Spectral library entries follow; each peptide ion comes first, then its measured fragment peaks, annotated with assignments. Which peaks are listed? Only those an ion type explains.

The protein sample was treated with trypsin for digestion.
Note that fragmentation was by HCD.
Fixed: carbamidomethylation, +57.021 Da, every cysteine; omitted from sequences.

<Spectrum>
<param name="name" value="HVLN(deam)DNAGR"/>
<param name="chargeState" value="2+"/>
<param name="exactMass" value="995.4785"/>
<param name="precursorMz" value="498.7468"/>
<peak_mz>175.119 209.139 229.118 237.134 303.173 332.207 383.182 417.219 532.245 647.273 743.325 760.357 859.424</peak_mz>
<ab>0.05 0.75 0.03 0.50 0.02 0.12 0.03 0.20 0.28 0.37 0.05 1.00 0.28</ab>
<ann>"y1+" "a2+" "int LN(deam)" "b2+" "y3+" "b3-H2O+" "b7++" "y4+" "y5+" "y6+" "y7-NH3+" "y7+" "y8+"</ann>
</Spectrum>
Estimated confidence: very high, 99%